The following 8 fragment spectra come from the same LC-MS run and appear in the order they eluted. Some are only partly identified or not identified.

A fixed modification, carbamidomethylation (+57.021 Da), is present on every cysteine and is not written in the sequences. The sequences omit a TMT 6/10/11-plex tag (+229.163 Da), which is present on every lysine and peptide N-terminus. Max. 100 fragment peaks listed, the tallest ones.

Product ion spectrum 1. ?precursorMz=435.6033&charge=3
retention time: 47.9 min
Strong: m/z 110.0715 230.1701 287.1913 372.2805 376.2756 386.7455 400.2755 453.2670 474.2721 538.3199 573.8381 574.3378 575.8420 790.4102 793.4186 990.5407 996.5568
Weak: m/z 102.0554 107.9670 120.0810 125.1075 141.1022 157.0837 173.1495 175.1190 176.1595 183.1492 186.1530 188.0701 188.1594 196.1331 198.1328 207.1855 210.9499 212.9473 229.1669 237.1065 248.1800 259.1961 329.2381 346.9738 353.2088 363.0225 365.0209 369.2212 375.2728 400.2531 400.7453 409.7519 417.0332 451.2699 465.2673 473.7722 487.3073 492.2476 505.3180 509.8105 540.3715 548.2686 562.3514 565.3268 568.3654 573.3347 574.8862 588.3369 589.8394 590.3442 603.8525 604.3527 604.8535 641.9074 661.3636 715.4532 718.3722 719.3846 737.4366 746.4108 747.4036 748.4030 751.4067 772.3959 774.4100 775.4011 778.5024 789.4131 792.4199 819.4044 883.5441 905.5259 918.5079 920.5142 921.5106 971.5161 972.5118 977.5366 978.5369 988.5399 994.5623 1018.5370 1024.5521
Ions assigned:
  376.2756 y1 +K
  737.4366 y4 +PIE[Cation:Na]
  369.2212 y4 2+
  905.5259 y6 +PA
  453.2670 y6 2+
  509.8105 y7 2+ +L
  287.1913 b1 +G
  400.2755 b2 +L
  568.3654 b4 +PA
  778.5024 b6 +PI
  259.1961 a1
  372.2805 a2
  540.3715 a4
  230.1701 intact tag
Suggested sequence: GLPAPIEK + a sodium ion in place of a proton (+21.982 Da) (site open)
How sure: possible, 40%

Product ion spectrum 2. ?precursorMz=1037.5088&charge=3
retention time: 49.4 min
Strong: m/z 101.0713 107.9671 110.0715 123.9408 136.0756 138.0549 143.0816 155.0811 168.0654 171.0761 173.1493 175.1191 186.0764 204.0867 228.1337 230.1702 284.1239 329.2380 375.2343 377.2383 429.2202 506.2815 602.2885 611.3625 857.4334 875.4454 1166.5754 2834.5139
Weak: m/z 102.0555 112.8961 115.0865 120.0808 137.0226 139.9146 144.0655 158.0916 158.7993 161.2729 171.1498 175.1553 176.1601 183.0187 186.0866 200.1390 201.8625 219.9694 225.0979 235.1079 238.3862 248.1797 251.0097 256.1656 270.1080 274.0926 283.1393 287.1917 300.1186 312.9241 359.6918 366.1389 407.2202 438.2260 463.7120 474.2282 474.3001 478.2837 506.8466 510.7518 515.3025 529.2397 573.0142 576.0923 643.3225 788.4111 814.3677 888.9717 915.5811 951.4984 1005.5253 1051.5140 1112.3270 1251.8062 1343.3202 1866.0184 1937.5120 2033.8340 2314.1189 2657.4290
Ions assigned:
  175.1191 y1 +R
  375.2343 y3 +SL
  474.3001 y4 +V
  611.3625 y5 +H
  377.2383 b1 +F
  506.2815 b2 +E
  788.4111 b5 +PGQ
  875.4454 b6 +S
  1166.5754 b9 +YAG
  158.0916 y1-NH3
  951.4984 y8-CH4SO
  857.4334 b6-H2O
  478.2837 a2
  228.1337 internal AGV
  256.1656 internal GVV
  283.1393 internal PGQ
  284.1239 internal EPG
  101.0713 Imm-Q
  102.0555 Imm-E
  110.0715 Imm-H
  120.0808 Imm-F
  136.0756 Imm-Y
  230.1702 intact tag
Suggested sequence: FEPGQSYAGVVQYSHSQM[Oxidation]QEHVSLR isolated at M+1
How sure: probable, 85%
Theoretical neutral mass: 3108.4926 Da
Intensity explained: 40%
Bonds covered: 9 of 24
Protein match: Collagen alpha-1(VI) chain (COL6A1, P12109)
Residues the ladder does not order: P3-Q5, Y7-G9, V10-E20, S23-L24

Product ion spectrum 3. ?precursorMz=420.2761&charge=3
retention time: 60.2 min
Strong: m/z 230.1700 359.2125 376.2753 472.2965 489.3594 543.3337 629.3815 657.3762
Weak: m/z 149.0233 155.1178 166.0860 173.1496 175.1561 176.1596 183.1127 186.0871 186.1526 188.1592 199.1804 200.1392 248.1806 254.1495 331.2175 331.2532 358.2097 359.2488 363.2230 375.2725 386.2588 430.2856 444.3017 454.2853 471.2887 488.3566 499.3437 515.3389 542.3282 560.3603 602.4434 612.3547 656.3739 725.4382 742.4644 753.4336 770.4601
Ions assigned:
  376.2753 y1 +K
  489.3594 y2 +L
  602.4434 y3 +I
  359.2125 b1 +E
  472.2965 b2 +L
  543.3337 b3 +A
  657.3762 b4 +N
  770.4601 b5 +I
  359.2488 y1-NH3
  454.2853 b2-H2O
  753.4336 b5-NH3
  331.2175 a1
  444.3017 a2
  515.3389 a3
  629.3815 a4
  742.4644 a5
  186.0871 internal AN
  230.1700 intact tag
Suggested sequence: ELANILK
How sure: confident, 99%
Theoretical neutral mass: 1257.8062 Da
Intensity explained: 87%
Bonds covered: 6 of 6
Residues the ladder does not order: none

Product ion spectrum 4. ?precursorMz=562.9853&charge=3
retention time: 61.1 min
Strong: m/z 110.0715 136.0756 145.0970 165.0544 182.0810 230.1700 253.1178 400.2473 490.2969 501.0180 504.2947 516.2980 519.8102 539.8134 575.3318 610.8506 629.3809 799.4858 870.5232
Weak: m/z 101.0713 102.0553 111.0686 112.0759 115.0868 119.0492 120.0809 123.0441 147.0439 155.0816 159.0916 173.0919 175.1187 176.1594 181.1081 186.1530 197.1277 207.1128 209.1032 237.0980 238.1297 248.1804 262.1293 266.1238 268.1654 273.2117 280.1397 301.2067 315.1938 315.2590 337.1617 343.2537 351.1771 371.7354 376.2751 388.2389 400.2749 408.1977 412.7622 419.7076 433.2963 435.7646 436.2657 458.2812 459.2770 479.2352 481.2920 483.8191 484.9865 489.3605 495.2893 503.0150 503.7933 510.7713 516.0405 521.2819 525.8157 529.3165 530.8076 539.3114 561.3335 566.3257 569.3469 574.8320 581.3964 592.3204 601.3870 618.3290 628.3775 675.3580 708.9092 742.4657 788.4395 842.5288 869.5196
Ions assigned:
  182.0810 y1 +Y
  253.1178 y2 +A
  301.2067 b1 +A
  388.2389 b2 +S
  459.2770 b3 +A
  516.2980 b4 +G
  629.3809 b5 +L
  742.4657 b6 +L
  799.4858 b7 +G
  870.5232 b8 +A
  504.2947 b9 2+ +H
  539.8134 b10 2+ +A
  575.3318 b11 2+ +A
  610.8506 b12 2+ +A
  495.2893 b9-H2O 2+
  530.8076 b10-H2O 2+
  566.3257 b11-H2O 2+
  708.9092 b14-H2O 2+
  273.2117 a1
  601.3870 a5
  842.5288 a8
  145.0970 internal TA-CO
  155.0816 internal TA-H2O
  173.0919 internal TA
  181.1081 internal AH-CO
  209.1032 internal AH
  266.1238 internal GAH
  280.1397 internal AHA
  337.1617 internal GAHA
  351.1771 internal AHAA
  110.0715 Imm-H
  136.0756 Imm-Y
  230.1700 intact tag
Suggested sequence: ASAGLLGAHAAAITAY
How sure: confident, 99%
Theoretical neutral mass: 1685.9304 Da
Intensity explained: 71%
Bonds covered: 14 of 15
Residues the ladder does not order: I13-T14

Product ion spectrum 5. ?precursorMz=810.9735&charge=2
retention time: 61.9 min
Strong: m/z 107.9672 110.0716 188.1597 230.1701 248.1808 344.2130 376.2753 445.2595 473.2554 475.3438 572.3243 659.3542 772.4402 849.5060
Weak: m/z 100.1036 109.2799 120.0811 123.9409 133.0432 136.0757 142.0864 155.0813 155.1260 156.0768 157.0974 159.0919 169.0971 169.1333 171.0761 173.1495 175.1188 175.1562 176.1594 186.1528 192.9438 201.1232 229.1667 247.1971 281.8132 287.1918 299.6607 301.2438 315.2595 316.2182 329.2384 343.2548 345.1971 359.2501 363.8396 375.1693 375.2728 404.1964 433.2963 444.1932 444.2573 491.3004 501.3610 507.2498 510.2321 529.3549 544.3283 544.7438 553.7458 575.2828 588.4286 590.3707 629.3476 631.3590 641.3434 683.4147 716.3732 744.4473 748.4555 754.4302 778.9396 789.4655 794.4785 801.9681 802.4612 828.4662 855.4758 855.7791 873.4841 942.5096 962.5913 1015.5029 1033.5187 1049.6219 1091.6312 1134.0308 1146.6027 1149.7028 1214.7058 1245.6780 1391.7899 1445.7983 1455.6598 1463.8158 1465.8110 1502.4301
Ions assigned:
  376.2753 y1 +K
  475.3438 y2 +V
  588.4286 y3 +L
  748.4555 y4 +C
  849.5060 y5 +T
  962.5913 y6 +L
  1049.6219 y7 +S
  344.2130 b1 +N
  473.2554 b2 +Q[Deamidated]
  572.3243 b3 +V
  659.3542 b4 +S
  772.4402 b5 +L
  873.4841 b6 +T
  1033.5187 b7 +C
  1146.6027 b8 +L
  1245.6780 b9 +V
  359.2501 y1-NH3
  641.3434 b4-H2O
  754.4302 b5-H2O
  855.4758 b6-H2O
  1015.5029 b7-H2O
  316.2182 a1
  445.2595 a2
  544.3283 a3
  631.3590 a4
  744.4473 a5
  801.9681 precursor-H2O 2+
  802.4612 precursor-NH3 2+
  201.1232 internal SL
  375.1693 internal LTC
  133.0432 Imm-C(cam)
  230.1701 intact tag
Suggested sequence: NQ[Deamidated]VSLTCLVK
How sure: likely, 75%
Alternatives: N[Deamidated]QVSLTCLVK [unlikely, 25%]
Localization is not certain.

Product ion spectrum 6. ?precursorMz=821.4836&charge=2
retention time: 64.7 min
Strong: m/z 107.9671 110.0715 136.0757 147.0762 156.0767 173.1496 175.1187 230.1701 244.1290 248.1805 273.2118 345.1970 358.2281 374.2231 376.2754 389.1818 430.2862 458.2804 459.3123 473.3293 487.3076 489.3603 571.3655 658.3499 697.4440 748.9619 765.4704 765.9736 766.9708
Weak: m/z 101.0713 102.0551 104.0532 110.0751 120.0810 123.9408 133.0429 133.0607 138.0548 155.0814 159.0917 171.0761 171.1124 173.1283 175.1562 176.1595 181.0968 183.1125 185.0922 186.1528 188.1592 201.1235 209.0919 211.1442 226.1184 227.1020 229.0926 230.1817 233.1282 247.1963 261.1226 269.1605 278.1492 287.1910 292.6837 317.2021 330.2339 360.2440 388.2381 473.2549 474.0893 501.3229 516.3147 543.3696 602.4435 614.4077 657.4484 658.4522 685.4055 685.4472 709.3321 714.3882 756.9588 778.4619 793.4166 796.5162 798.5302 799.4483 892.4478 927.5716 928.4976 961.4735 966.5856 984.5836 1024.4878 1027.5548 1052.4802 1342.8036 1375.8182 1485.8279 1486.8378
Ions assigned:
  175.1187 y1 +R
  714.3882 y7
  1027.5548 y10 +ALE
  287.1910 b1 +G
  388.2381 b2 +T
  501.3229 b3 +L
  614.4077 b4 +L
  685.4472 b5 +A
  798.5302 b6 +L
  927.5716 b7 +E
  984.5836 b8 +G
  966.5856 b8-H2O
  360.2440 a2
  473.3293 a3
  657.4484 a5
  101.0713 Imm-Q
  102.0551 Imm-E
  230.1701 intact tag
  658.4522 a5 isotope
Suggested sequence: GTLLALEGPGLSQR isolated at M+1
How sure: likely, 75%

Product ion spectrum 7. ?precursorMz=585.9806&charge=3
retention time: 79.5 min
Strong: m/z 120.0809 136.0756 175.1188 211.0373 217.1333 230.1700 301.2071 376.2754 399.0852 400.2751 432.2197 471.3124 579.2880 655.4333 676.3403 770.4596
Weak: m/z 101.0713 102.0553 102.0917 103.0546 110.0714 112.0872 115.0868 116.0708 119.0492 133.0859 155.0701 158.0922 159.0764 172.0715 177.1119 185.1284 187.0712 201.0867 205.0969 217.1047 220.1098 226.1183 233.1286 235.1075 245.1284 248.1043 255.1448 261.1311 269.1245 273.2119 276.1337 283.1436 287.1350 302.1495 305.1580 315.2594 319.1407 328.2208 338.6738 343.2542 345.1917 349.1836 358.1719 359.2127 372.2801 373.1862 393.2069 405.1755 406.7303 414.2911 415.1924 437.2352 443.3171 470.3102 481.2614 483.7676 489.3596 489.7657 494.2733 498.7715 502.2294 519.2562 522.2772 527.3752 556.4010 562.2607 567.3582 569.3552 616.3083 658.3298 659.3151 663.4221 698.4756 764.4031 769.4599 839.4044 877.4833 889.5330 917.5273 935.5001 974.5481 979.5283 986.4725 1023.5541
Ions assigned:
  175.1188 y1 +R
  432.2197 y4 +GAE
  579.2880 y5 +F
  676.3403 y6 +P
  338.6738 y6 2+
  839.4044 y7 +Y
  986.4725 y8 +F
  301.2071 b1 +A
  400.2751 b2 +V
  471.3124 b3 +A
  655.4333 b5 +LA
  770.4596 b6 +D
  917.5273 b7 +F
  158.0922 y1-NH3
  287.1350 y2-NH3
  358.1719 y3-NH3
  415.1924 y4-NH3
  562.2607 y5-NH3
  658.3298 y6-H2O
  659.3151 y6-NH3
  273.2119 a1
  372.2801 a2
  443.3171 a3
  889.5330 a7
  159.0764 internal AD-CO
  185.1284 internal AL
  187.0712 internal AD
  201.0867 internal AE
  205.0969 internal FG
  217.1333 internal PF-CO
  245.1284 internal PF
  276.1337 internal FGA
  302.1495 internal PFG
  373.1862 internal PFGA
  405.1755 internal FGAE
  502.2294 internal PFGAE
  102.0553 Imm-E
  112.0872 Imm-R-NH3
  120.0809 Imm-F
  136.0756 Imm-Y
  230.1700 intact tag
Suggested sequence: AVALADFYPFGAER
How sure: confident, 99%
Theoretical neutral mass: 1754.9195 Da
Intensity explained: 72%
Bonds covered: 10 of 13
Protein match: Sushi, nidogen and EGF-like domain-containing protein 1 (SNED1, Q8TER0)
Residues the ladder does not order: L4-A5, G11-E13

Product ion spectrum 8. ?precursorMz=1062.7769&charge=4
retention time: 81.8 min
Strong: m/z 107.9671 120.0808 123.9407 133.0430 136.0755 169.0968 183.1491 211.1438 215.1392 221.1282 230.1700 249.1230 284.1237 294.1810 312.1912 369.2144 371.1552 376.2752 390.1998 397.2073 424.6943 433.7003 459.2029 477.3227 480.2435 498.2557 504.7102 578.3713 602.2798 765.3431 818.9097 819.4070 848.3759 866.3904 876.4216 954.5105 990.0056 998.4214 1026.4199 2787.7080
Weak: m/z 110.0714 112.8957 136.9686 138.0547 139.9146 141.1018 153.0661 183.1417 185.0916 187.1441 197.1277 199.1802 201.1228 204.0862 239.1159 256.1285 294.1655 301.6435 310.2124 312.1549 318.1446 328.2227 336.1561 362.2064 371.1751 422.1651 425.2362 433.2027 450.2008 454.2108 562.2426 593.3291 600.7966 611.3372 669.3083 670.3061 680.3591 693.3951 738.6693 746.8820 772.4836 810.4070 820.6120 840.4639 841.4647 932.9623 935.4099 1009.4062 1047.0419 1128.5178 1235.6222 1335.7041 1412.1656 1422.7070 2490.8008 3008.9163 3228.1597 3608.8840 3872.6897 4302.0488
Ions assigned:
  376.2752 y1 +K
  477.3227 y2 +T
  578.3713 y3 +T
  693.3951 y4 +D
  840.4639 y5 +F
  954.5105 y6 +N
  1235.6222 y9 +GSH
  746.8820 y12 2+ +ASV
  498.2557 y12 3+
  818.9097 y14 2+ +GS
  876.4216 y15 2+ +D
  932.9623 y16 2+ +L
  390.1998 b1 +C
  602.2798 b3 +PD
  765.3431 b4 +Y
  866.3904 b5 +T
  1026.4199 b6 +C
  848.3759 b5-H2O
  362.2064 a1
  998.4214 a6
  256.1285 internal SPA
  284.1237 internal PAD
  294.1810 internal PIT-H2O
  310.2124 internal ITI-H2O
  312.1912 internal PIT
  318.1446 internal TFS-H2O
  328.2227 internal ITI
  336.1561 internal TFS
  371.1552 internal SPAD
  371.1751 internal CPI
  397.2073 internal PADI
  611.3372 internal PADITI
  110.0714 Imm-H
  120.0808 Imm-F
  133.0430 Imm-C(cam)
  136.0755 Imm-Y
  230.1700 intact tag
  819.4070 y14 2+ isotope
  841.4647 y5 isotope
Suggested sequence: CPDYTCPITFSSPADITILLDGSASVGSHNFDTTK isolated at M+2
How sure: probable, 90%
Theoretical neutral mass: 4245.0652 Da
Intensity explained: 58%
Bonds covered: 16 of 34
Protein match: Collagen alpha-1(VI) chain (COL6A1, P12109)
Residues the ladder does not order: P2-D3, P7-L19, G22-S23, A24-V26, G27-H29

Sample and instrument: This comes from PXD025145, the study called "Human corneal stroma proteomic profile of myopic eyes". The sample was sourced from Homo sapiens. Sample details: run type: fraction series; material: corneal stroma tissue (surgical lenticule); clinical group: myopia; tmt channels: low myopia (3 pools) and high myopia (3 pools); fraction: fraction 11. The protease here was trypsin. Acquisition details: instrument Q Exactive, fragmentation HCD.